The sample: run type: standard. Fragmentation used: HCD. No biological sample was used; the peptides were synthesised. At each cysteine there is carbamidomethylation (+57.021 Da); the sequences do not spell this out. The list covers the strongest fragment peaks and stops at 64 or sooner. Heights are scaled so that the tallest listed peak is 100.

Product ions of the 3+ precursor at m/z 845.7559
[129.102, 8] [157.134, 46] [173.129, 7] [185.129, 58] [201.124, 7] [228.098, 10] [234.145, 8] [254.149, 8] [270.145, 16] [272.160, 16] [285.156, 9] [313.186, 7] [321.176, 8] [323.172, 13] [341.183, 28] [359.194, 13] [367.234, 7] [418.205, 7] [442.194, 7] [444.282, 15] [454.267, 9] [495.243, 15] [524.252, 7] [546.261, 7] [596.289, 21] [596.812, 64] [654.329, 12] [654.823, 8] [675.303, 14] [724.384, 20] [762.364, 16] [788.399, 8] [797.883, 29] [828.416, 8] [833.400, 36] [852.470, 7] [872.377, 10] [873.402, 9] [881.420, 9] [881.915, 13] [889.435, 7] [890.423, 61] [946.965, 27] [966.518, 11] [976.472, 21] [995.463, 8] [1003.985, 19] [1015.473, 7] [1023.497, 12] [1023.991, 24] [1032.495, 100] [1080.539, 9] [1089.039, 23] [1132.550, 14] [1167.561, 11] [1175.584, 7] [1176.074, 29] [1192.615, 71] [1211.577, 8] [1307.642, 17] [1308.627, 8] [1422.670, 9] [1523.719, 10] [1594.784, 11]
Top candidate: LASSLGNLNAATDDPENKKTSSSSK 99%
PTMs: none
Elemental formula: C103H175N31O43
Calculated monoisotopic mass: 2534.2460 Da
Measured neutral mass: 2534.246 Da
Fragment assignments:
m/z 129.102: y1-H2O+
m/z 157.134: a2+
m/z 173.129: internal-SL-CO
m/z 185.129: b2+
m/z 201.124: internal-SL
m/z 234.145: y2+
m/z 254.149: b3-H2O+
m/z 272.160: b3+
m/z 285.156: internal-LGN
m/z 321.176: y3+
m/z 341.183: b4-H2O+
m/z 359.194: b4+
m/z 454.267: b5-H2O+
m/z 495.243: y5+
m/z 596.289: y6+
m/z 596.812: y11++
m/z 654.329: y12++
m/z 724.384: y7+
m/z 762.364: y14++
m/z 797.883: y15++
m/z 833.400: y16++
m/z 852.470: y8+
m/z 881.420: y17-H2O++
m/z 881.915: y17-NH3++
m/z 890.423: y17++
m/z 946.965: y18++
m/z 966.518: y9+
m/z 995.463: y19-NH3++
m/z 1003.985: y19++
m/z 1023.497: y20-H2O++
m/z 1023.991: y20-NH3++
m/z 1032.495: y20++
m/z 1089.039: y21++
m/z 1132.550: y22++
m/z 1167.561: y23-NH3++
m/z 1175.584: y11-NH3+
m/z 1176.074: y23++
m/z 1192.615: y11+
m/z 1211.577: y24++
m/z 1307.642: y12+
m/z 1422.670: y13+
m/z 1523.719: y14+